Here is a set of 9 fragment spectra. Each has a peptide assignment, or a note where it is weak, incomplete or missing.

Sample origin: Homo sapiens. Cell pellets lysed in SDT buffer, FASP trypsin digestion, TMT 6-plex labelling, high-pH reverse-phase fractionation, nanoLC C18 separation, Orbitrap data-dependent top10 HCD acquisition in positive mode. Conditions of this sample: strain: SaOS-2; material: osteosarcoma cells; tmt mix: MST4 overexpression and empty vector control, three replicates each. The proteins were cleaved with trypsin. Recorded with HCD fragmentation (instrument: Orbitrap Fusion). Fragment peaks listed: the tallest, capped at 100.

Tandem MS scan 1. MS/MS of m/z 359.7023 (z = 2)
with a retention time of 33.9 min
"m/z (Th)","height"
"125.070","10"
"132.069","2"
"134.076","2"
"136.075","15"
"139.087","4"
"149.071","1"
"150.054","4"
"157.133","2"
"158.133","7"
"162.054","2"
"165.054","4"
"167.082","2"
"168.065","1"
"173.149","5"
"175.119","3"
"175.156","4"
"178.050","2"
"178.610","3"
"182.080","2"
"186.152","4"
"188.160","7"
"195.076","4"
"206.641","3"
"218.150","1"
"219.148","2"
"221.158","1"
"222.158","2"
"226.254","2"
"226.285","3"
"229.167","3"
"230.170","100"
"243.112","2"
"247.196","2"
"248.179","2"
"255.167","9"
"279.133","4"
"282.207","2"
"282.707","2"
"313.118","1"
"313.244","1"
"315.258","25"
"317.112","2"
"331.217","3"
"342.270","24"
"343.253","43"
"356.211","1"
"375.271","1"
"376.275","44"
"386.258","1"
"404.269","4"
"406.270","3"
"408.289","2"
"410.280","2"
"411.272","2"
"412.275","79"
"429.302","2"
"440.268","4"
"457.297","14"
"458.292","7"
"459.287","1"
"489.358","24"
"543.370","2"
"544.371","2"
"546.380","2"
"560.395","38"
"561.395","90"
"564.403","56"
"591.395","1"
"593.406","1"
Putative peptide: none found
Observed mass: 717.390 Da

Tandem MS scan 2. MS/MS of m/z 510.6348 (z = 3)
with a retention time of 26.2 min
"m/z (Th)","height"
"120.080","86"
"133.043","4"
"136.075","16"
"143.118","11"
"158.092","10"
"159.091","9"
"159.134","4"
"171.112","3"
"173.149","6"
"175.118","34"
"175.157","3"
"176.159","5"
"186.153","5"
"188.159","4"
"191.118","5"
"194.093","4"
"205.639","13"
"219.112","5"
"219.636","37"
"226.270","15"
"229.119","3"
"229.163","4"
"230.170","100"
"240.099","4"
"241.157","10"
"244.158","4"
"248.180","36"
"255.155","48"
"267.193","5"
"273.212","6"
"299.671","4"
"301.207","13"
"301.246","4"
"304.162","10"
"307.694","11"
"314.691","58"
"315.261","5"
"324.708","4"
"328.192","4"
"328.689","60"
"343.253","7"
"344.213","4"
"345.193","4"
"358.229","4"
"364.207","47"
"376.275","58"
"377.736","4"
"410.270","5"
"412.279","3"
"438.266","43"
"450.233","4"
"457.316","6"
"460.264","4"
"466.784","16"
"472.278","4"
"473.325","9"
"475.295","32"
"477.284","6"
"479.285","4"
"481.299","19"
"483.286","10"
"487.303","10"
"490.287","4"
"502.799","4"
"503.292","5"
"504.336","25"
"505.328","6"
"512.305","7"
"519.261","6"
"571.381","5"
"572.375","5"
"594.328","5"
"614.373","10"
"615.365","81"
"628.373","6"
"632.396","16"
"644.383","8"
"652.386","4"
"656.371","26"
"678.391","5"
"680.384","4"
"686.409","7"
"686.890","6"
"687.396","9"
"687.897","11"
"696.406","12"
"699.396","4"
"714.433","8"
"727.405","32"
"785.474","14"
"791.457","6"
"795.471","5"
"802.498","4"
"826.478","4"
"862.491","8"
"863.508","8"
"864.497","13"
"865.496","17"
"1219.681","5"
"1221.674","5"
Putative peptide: no confident match
Observed mass: 1528.883 Da

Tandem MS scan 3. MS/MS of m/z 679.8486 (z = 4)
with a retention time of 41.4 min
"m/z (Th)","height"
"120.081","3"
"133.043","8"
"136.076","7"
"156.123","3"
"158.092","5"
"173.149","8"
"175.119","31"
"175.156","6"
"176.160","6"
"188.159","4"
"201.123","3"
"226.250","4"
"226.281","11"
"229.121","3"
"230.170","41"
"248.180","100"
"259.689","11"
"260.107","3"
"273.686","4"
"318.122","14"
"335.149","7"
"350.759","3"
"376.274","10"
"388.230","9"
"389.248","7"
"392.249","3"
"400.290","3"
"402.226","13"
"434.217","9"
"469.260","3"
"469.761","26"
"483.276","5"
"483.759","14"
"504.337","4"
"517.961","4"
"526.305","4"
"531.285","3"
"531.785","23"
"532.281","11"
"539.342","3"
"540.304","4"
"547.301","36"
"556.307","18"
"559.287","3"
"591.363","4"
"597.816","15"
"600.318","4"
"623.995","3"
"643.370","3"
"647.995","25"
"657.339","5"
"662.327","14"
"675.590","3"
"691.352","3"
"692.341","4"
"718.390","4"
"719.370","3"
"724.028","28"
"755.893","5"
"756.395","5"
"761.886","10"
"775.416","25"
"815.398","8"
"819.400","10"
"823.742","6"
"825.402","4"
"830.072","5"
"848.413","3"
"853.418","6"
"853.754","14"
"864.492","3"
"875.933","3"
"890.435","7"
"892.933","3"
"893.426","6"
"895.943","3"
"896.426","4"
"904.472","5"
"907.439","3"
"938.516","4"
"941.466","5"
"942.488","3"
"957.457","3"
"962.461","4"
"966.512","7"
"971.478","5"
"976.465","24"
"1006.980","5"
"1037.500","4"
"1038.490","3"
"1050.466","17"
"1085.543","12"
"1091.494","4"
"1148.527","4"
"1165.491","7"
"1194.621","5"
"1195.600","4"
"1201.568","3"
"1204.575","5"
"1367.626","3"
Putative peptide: none found
Observed mass: 2715.365 Da

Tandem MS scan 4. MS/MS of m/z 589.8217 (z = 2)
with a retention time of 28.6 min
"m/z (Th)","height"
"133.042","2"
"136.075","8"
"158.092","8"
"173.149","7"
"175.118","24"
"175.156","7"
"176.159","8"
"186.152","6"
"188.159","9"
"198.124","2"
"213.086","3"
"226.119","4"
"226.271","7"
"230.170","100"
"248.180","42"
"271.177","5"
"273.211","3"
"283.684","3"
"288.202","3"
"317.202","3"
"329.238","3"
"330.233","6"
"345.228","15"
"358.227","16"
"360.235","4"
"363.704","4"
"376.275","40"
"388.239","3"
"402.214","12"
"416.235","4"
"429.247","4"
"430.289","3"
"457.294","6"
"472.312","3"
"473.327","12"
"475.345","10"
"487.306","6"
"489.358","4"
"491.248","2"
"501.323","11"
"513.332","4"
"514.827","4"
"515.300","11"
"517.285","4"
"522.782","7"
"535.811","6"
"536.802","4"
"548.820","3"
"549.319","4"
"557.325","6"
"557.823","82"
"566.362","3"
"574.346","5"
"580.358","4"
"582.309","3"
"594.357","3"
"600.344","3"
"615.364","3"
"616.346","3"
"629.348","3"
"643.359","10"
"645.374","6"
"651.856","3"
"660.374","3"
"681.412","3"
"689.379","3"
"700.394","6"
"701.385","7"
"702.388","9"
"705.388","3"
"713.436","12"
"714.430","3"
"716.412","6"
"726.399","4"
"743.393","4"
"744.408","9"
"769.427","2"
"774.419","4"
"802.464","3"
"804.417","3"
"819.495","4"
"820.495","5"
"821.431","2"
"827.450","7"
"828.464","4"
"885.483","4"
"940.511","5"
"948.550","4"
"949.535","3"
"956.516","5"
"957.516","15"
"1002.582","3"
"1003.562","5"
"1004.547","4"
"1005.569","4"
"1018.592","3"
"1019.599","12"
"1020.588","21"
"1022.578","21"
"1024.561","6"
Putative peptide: [TMT6plex]-GDLQTM[Oxidation]LR (75%) or anything else (25%)
Observed mass: 1177.629 Da
Fragment matches: 158.092 [y(1)-NH3], 175.118 [y(1)], 230.170 [cleaved tag], 271.177 [y(2)-NH3], 288.202 [y(2)], 402.214 [b(2)], 487.306 [a(3)], 515.300 [b(3)], 557.823 [p-CH4SO^2], 600.344 [y(5)-CH4SO], 615.364 [a(4)], 643.359 [b(4)], 716.412 [a(5)], 726.399 [b(5)-H2O], 744.408 [b(5)]

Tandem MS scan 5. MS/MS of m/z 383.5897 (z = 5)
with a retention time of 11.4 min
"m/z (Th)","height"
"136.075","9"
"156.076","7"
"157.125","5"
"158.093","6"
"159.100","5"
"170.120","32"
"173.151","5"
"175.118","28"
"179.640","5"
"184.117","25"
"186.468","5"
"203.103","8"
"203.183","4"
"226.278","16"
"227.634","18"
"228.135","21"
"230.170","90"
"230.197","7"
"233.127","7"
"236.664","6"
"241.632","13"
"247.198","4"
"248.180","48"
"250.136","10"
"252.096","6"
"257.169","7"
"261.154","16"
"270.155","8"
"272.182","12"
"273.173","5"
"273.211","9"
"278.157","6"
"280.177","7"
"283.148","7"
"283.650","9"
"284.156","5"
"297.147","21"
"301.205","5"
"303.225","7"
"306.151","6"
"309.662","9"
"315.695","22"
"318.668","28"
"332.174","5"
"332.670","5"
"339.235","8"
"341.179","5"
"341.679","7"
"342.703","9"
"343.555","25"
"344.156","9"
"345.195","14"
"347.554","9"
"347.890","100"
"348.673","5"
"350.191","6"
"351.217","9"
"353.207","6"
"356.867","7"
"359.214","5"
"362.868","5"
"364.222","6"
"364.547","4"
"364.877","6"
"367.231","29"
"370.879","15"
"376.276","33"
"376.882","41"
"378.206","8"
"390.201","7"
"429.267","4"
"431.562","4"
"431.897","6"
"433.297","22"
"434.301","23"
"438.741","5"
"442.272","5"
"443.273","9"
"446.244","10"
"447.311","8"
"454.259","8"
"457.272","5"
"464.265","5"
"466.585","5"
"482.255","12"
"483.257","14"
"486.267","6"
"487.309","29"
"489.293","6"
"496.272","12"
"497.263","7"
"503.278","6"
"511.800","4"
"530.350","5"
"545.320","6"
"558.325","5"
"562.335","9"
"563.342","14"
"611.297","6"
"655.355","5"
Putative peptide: no peptide assigned
Observed mass: 1912.912 Da

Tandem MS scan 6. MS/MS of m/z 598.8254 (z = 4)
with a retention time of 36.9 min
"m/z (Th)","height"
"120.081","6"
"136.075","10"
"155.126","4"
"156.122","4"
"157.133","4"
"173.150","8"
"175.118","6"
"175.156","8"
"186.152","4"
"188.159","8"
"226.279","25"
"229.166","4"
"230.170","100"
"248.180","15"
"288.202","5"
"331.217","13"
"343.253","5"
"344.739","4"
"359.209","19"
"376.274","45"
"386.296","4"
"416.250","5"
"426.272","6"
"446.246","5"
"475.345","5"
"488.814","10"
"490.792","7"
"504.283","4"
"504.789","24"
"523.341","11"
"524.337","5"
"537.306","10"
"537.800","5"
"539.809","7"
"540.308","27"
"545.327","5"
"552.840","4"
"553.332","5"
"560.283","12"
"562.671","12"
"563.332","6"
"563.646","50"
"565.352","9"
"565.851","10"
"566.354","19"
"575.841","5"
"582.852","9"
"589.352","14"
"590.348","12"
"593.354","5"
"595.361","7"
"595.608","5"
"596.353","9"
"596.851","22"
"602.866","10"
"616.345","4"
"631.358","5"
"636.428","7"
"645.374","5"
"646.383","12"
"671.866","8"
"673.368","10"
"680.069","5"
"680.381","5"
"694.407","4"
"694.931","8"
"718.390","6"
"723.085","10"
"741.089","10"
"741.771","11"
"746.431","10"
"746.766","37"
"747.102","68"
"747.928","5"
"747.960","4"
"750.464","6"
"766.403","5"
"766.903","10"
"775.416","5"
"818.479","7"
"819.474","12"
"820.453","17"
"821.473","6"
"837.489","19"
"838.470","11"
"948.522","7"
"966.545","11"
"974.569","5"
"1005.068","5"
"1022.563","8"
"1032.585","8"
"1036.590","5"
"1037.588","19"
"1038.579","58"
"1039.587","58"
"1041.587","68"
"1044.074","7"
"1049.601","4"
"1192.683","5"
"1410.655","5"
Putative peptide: no reliable match
Observed mass: 2391.272 Da

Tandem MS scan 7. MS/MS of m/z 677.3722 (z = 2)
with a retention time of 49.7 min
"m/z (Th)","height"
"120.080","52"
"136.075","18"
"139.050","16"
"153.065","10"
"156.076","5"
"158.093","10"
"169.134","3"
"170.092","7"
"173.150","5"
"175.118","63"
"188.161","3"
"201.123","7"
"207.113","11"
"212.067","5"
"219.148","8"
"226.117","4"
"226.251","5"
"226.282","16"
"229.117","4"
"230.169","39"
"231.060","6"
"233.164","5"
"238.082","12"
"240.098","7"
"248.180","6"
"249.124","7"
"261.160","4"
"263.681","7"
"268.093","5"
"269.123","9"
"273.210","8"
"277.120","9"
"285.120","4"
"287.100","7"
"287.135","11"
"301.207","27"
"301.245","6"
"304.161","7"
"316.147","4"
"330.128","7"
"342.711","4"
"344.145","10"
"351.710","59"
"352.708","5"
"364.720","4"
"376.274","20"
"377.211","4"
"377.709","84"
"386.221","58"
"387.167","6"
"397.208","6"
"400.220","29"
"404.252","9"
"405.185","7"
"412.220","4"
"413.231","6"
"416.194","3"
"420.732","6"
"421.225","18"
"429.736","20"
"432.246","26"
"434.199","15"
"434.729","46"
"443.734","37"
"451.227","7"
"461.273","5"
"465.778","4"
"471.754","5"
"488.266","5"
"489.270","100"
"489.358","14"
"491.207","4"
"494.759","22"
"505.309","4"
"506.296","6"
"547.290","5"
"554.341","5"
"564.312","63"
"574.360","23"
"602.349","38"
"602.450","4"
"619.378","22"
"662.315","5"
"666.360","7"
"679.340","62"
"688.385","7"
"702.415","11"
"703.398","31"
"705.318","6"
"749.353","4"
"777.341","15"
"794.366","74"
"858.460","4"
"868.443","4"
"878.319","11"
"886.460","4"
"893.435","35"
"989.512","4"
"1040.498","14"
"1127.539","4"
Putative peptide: unknown
Observed mass: 1352.730 Da

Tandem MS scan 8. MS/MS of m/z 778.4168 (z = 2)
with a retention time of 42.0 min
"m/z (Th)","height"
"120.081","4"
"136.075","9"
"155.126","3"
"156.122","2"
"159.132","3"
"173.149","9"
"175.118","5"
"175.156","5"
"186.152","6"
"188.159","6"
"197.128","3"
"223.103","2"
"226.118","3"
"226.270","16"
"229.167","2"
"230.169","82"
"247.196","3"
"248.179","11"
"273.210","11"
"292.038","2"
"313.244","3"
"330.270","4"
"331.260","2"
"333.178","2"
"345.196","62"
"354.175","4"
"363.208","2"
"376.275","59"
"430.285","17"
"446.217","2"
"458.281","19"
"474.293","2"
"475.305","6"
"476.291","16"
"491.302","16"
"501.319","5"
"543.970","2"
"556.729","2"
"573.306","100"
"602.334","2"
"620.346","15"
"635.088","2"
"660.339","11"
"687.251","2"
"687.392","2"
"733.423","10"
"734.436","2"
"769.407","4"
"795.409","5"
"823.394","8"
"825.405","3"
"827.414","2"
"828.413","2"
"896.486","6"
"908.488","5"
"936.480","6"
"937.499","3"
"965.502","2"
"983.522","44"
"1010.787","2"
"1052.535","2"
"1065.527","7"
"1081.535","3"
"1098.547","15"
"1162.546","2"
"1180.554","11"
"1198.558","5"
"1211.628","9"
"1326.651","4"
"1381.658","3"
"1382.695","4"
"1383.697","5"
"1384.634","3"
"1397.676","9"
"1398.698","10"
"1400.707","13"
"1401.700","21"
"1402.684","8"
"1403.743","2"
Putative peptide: no reliable match
Observed mass: 1554.819 Da

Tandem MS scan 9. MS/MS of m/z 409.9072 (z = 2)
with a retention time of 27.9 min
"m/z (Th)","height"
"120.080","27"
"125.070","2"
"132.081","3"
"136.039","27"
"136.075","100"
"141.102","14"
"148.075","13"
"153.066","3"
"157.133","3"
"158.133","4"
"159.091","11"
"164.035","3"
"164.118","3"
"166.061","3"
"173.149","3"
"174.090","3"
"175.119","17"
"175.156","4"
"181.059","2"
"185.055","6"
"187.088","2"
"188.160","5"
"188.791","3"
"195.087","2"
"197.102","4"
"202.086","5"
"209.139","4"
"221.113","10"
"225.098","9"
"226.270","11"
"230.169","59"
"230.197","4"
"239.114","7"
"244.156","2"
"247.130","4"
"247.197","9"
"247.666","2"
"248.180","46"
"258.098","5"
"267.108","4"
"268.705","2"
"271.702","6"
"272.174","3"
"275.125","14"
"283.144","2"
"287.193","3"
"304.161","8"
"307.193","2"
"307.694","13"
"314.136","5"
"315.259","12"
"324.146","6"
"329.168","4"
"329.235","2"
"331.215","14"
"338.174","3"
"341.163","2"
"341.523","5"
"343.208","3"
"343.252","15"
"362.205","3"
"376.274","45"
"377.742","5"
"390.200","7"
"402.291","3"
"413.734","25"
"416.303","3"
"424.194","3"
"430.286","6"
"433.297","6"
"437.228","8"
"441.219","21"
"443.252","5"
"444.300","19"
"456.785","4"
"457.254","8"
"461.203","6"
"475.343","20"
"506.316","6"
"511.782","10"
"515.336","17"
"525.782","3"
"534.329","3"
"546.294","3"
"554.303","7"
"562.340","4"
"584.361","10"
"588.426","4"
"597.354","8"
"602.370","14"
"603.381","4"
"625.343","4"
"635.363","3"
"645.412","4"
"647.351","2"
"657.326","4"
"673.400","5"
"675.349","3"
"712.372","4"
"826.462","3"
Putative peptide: not identified
Observed mass: 817.800 Da